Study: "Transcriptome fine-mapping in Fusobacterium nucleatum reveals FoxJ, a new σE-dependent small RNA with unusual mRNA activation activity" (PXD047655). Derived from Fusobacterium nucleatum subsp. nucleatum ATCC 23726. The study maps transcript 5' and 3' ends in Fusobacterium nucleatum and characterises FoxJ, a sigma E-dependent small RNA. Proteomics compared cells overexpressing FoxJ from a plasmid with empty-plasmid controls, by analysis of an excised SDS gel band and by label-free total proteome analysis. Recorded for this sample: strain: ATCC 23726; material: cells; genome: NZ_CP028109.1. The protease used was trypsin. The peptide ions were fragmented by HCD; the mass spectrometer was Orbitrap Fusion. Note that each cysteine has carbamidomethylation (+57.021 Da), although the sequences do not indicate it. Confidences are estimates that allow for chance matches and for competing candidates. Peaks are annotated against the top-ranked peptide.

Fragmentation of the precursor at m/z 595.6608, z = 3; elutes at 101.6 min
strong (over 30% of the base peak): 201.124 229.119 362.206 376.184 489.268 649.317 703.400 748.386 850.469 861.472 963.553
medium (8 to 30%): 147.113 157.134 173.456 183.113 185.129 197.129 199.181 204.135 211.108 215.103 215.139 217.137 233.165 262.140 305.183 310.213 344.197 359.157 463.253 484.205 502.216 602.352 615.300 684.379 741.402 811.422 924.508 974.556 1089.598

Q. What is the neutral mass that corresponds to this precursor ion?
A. With 1.00728 as the proton mass, (m/z − 1.00728) × 3 = 1783.961 Da.

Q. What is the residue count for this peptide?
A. The peptide is 18 residues long.

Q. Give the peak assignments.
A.
147.113: y1
157.134: a2
185.129: b2
197.129: int PV
204.135: y2
305.183: y3
310.213: int LPV
344.197: y4-H2O
362.206: y4
463.253: y5
484.205: b5-H2O
502.216: b5
615.300: b6
649.317: y7
748.386: y8
811.422: b8
861.472: y9
924.508: b9
974.556: y10

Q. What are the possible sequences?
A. IADSDLPVLIVGETGTGK (99%)
Likely also present: EVLFTILNDK, charge 2, m/z 596.34; its peaks: b2 229.119, y2 262.140, y3 376.184, b4 489.268, y5 602.352, b6 703.400, y7 850.469, y8 963.553